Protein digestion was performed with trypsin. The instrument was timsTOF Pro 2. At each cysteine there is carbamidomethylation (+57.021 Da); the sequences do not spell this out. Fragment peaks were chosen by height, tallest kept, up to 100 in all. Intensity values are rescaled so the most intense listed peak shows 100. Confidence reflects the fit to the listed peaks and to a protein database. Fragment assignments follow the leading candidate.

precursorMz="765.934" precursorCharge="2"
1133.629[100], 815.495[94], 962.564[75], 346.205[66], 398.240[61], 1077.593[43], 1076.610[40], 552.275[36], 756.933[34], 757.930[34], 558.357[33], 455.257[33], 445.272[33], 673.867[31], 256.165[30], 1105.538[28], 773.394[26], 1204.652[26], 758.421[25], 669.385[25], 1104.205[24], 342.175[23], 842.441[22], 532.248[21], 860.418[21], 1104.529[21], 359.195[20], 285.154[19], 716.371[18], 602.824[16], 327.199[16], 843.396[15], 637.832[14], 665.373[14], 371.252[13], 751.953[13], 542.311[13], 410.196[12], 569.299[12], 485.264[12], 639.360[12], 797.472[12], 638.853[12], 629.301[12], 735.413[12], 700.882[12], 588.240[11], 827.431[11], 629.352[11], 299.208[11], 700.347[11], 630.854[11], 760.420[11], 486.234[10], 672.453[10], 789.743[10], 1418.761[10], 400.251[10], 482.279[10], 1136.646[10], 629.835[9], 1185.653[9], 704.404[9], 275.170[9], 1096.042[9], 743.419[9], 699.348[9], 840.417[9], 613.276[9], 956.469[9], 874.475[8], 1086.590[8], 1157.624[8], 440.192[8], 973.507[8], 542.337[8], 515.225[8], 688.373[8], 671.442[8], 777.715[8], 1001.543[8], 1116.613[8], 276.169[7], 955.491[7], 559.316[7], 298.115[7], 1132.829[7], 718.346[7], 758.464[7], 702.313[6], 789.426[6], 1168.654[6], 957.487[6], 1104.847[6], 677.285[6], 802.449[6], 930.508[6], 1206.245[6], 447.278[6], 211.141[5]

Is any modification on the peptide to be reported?
No, nothing to report.

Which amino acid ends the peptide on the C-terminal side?
That is lysine (K).

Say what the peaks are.
275.17 y3, 346.21 y4, 445.27 y5, 558.36 y6, 671.44 y7, 758.46 y8, 815.50 y9, 962.56 y10, 1076.61 y11, 1133.63 y12, 1204.65 y13, 602.82 y13++, 673.87 y15++, 256.17 b3, 327.20 b4, 398.24 b5, 455.26 b6, 569.30 b7, 716.37 b8, 773.39 b9, 860.42 b10, 973.51 b11, 1086.59 b12, 1185.65 b13, 797.47 y9-H2O, 1116.61 y12-NH3, 629.35 y14-H2O++, 629.84 y14-NH3++, 665.37 y15-NH3++, 700.88 y16-NH3++, 552.28 b7-NH3, 699.35 b8-NH3, 843.40 b10-NH3, 955.49 b11-H2O, 956.47 b11-NH3, 1168.65 b13-NH3, 299.21 a4, 688.37 a8, 756.93 precursor-H2O++, 285.15 internal AAAA

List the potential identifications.
IAAAAGNFGSILVAAGK [confident, 99%]

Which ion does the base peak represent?
m/z 1133.629: y12, the last 12 residues (GNFGSILVAAGK), charge 1+.